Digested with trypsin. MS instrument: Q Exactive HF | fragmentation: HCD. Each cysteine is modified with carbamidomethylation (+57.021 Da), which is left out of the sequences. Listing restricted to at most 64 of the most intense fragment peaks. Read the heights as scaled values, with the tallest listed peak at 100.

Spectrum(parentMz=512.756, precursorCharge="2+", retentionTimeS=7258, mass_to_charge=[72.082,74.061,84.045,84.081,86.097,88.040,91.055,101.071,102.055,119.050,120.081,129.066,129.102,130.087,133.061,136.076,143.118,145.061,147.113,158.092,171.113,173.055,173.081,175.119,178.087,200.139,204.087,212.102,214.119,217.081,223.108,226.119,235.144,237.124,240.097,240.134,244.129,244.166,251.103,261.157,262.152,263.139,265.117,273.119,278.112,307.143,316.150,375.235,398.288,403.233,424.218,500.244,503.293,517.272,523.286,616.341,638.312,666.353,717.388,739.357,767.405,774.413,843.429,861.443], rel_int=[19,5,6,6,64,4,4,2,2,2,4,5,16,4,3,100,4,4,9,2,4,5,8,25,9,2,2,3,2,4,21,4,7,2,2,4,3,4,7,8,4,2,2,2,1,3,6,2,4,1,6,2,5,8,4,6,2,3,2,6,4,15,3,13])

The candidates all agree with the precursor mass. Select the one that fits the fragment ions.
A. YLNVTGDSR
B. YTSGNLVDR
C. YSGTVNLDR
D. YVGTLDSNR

Best fit: C
Matched b and y ions by option: 3 for A, 4 for B, 8 for C and 3 for D.

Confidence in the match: secure
Ions assigned: 72.082: imm V; 74.061: imm T; 86.097: imm L/I; 88.040: imm D; 136.076: imm Y; 145.061: int. SG; 158.092: y1-NH3; 175.119: y1; 214.119: int. VN; 223.108: a2; 251.103: b2; 273.119: y2-NH3; 403.233: y3; 500.244: y4-NH3; 517.272: y4; 616.341: y5; 717.388: y6; 774.413: y7; 843.429: y8-H2O; 861.443: y8